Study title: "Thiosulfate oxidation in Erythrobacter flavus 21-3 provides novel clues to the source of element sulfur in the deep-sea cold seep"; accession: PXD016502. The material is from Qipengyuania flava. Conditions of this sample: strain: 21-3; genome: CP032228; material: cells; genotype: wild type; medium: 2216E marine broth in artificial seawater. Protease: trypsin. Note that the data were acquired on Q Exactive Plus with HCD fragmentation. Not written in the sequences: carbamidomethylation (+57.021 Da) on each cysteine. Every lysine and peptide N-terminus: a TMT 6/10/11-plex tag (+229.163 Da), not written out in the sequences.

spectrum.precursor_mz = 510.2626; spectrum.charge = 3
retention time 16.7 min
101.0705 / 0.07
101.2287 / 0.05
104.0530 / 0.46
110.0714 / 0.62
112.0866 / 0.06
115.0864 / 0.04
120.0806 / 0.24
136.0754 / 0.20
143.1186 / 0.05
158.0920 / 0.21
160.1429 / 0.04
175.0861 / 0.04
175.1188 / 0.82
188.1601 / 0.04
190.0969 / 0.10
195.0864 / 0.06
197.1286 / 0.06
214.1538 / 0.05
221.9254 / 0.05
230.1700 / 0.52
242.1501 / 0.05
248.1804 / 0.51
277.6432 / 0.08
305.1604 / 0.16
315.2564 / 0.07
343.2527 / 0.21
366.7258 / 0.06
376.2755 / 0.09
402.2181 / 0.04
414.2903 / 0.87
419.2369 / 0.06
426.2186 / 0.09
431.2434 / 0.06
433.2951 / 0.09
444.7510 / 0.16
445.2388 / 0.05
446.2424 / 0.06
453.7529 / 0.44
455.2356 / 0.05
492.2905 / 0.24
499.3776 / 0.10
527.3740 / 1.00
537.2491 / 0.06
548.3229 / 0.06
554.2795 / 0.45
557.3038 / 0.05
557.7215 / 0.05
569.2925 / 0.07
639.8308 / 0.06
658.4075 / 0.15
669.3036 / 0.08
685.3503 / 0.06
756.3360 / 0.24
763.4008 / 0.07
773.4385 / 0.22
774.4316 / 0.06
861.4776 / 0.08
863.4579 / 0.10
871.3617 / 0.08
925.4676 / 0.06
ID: LAIMDSDGANHR [0.99]
Elemental formula: C60[13C]4H106N19[15N]O21S | Theoretical neutral mass: 1527.7667 Da | Bond coverage: 9 of 11 | Species: Qipengyuania flava | Measured neutral mass: 1527.766 Da
Labelled peaks: immonium M (104.0530); immonium H (110.0714); immonium R-NH3 (112.0866); y1-NH3 (158.0920); y1 (175.1188); intact tag (230.1700); y5^2+ (277.6432); a1 (315.2564); b1 (343.2527); b2 (414.2903); y3 (426.2186); a3 (499.3776); b3 (527.3740); y5-NH3 (537.2491); y5 (554.2795); b4 (658.4075); y6 (669.3036); y7 (756.3360); b5 (773.4385); y8 (871.3617)